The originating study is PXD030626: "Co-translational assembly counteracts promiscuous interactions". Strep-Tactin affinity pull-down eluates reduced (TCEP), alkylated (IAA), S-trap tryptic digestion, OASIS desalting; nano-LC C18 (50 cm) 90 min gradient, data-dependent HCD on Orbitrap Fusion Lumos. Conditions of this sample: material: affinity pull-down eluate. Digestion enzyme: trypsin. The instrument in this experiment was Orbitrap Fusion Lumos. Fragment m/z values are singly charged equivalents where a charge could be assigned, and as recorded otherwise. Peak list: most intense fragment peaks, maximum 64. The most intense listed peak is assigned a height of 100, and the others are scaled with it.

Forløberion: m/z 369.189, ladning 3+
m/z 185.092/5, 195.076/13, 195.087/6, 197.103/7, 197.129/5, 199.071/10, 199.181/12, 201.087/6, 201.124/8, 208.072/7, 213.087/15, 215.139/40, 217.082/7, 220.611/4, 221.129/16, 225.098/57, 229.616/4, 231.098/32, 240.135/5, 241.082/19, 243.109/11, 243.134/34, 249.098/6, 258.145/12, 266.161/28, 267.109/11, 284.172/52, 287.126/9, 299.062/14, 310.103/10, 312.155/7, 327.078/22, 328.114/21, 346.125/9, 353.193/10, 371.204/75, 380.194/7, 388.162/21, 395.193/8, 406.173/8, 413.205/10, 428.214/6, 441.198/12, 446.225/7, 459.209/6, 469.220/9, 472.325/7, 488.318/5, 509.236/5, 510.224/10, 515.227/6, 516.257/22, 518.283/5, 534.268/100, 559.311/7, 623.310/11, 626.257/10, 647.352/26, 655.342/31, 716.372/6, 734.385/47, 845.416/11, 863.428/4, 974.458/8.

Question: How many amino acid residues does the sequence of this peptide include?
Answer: Residues: 9.

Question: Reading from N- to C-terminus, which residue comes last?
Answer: K, that is, lysine.

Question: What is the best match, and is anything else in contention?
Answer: IEESLYSHK
ID confidence: 99%

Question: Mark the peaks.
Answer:
197.10,int SH-CO
199.07,int ES-H2O
201.12,int SL
215.14,a2
217.08,int ES
225.10,int SH
243.13,b2
266.16,y2-H2O
284.17,y2
328.11,int EES-H2O
346.13,int EES
353.19,y3-H2O
371.20,y3
388.16,int YSH
441.20,b4-H2O
459.21,b4
516.26,y4-H2O
534.27,y4
647.35,y5
716.37,y6-H2O
734.39,y6
845.42,y7-H2O
863.43,y7
974.46,y8-H2O